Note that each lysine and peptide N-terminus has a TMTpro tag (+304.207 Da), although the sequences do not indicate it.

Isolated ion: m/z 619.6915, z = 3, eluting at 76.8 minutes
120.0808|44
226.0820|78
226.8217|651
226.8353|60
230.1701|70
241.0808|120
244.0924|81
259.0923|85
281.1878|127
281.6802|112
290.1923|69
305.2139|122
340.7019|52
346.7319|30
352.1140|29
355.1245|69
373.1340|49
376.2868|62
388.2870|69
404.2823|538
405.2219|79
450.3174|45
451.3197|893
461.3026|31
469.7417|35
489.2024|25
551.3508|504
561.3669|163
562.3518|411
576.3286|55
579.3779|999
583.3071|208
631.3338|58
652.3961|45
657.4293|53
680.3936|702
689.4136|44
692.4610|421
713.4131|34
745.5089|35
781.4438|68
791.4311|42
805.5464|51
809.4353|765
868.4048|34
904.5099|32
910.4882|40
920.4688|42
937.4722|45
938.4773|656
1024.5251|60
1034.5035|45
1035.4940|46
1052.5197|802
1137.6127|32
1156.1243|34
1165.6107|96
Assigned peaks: 451.3197 (y1) | 579.3779 (y2) | 290.1923 (y2 2+) | 692.4610 (y3) | 346.7319 (y3 2+) | 805.5464 (y4) | 404.2823 (b1) | 551.3508 (b2) | 680.3936 (b3) | 809.4353 (b4) | 938.4773 (b5) | 1052.5197 (b6) | 1165.6107 (b7) | 561.3669 (y2-H2O) | 562.3518 (y2-NH3) | 281.6802 (y2-NH3 2+) | 791.4311 (b4-H2O) | 920.4688 (b5-H2O) | 1034.5035 (b6-H2O) | 1035.4940 (b6-NH3) | 376.2868 (a1) | 652.3961 (a3) | 781.4438 (a4) | 910.4882 (a5) | 1024.5251 (a6) | 1137.6127 (a7) | 226.0820 (internal-EN-H2O) | 241.0808 (internal-EQ[+0.9840]-H2O) | 244.0924 (internal-EN) | 259.0923 (internal-EQ[+0.9840]) | 355.1245 (internal-Q[+0.9840]EN-H2O) | 373.1340 (internal-Q[+0.9840]EN) | 120.0808 (imm(F)) | 305.2139 (tag ion)
Proposed sequence: VFEQ[+0.9840]ENLLQK
Conf.: very high
Modified residues: deamidation on Q4 | Theoretical neutral mass: 1856.0541 Da | Precursor mass error: -0.7 ppm | Matched intensity: 81% | Bonds covered: 9 of 9 | Order not fixed by the main ion series: none

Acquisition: Protease used: trypsin. Data were collected on Orbitrap Fusion Lumos.